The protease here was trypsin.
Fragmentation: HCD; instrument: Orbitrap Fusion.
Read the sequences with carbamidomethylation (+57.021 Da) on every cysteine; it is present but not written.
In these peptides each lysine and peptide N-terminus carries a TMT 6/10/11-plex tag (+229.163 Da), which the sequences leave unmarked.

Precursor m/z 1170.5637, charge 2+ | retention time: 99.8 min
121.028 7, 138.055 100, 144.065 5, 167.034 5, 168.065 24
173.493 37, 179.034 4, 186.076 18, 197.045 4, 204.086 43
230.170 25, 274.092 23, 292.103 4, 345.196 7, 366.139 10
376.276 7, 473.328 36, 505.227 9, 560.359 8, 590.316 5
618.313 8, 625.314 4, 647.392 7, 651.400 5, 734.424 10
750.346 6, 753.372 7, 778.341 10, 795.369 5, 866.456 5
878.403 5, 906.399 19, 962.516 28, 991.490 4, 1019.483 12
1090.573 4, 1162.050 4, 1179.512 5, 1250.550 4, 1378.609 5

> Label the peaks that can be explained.
376.276: y_1 +K, 473.328: y_2 +P, 560.359: y_3 +S, 647.392: y_4 +S, 734.424: y_5 +S, 962.516: y_7 +PM, 1090.573: y_8 +Q, 345.196: b_1 +D, 505.227: b_2 +C, 618.313: b_3 +L, 778.341: b_4 +C, 906.399: b_5 +Q, 1019.483: b_6 +L, 1179.512: b_7 +C, 1250.550: b_8 +A, 1378.609: b_9 +Q, 590.316: a_3, 750.346: a_4, 878.403: a_5, 991.490: a_6, 1162.050: precursor-NH3++, 230.170: intact tag

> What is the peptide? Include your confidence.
{"DCLCQLCAQPMSSSPK": "99%"}

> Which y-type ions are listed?
y1, y2, y3, y4, y5, y7 and y8.

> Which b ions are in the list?
b1, b2, b3, b4, b5, b6, b7, b8 and b9.

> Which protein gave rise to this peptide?
Actin binding LIM protein 1 (ABLIM1, A0A8D0P1G8), residues 203 to 218; number of other genes with the same peptide: 33.

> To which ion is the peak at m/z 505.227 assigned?
m/z 505.227 is due to b_2, that is, the first 2 residues (DC), charge 1+.